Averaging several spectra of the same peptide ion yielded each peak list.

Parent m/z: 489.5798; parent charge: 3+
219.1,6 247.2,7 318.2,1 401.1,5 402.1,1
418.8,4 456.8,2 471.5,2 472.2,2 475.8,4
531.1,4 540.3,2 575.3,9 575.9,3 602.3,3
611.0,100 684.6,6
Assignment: VFAAQNPQHQGGGR [90%]
Mods: none
Elemental formula: C62H95N23O19
Calculated mass: 1465.7175 Da
Matched intensity: 84%
Bonds covered: 5 of 13
From protein: Midasin (mdn1, O94248)
Species: Schizosaccharomyces pombe
Residues the ladder does not order: A4-Q5, P7-R14
What each peak is: 219.1 = a(2); 247.2 = b(2); 318.2 = b(3); 418.8 = y(8) 2+; 475.8 = y(9) 2+; 575.3 = y(11) 2+; 611.0 = y(12) 2+; 684.6 = y(13) 2+

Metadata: The origin of the sample is Schizosaccharomyces pombe. Fragmentation was done with CID. Expect fragment mass errors of up to 0.5 m/z.